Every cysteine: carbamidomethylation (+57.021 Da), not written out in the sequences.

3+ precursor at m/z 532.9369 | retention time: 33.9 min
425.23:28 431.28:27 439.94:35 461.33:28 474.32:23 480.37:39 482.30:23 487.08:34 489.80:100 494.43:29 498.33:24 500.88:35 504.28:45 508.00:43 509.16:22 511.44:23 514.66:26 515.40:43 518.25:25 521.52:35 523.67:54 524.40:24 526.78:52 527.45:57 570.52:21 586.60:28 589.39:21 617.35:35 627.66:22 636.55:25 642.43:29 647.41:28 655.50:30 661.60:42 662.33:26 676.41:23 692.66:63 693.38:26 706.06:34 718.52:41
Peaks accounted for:
504.28 → y4
617.35 → y5
718.52 → y6
474.32 → y9 2+
425.23 → b4
647.41 → b13 2+
Putative peptide: ASHEPKASATLEAER
Confidence in the match: 0.90
Also possible: nothing close
PTMs: none | Molecular formula: C66H109N21O25 | Theoretical neutral mass: 1595.7903 Da | Matched intensity: 15% | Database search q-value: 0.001 | Observed mass: 1595.789 Da | Residues whose order the peaks leave open: A1-E4, P5-K6, A7-A9, E12-A13, E14-R15

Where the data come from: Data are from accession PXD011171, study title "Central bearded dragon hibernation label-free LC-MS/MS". The sample was obtained from Pogona vitticeps. Digestion: trypsin. Instrument = Orbitrap Fusion Lumos. The fragment scans are low resolution (about ±0.5 m/z).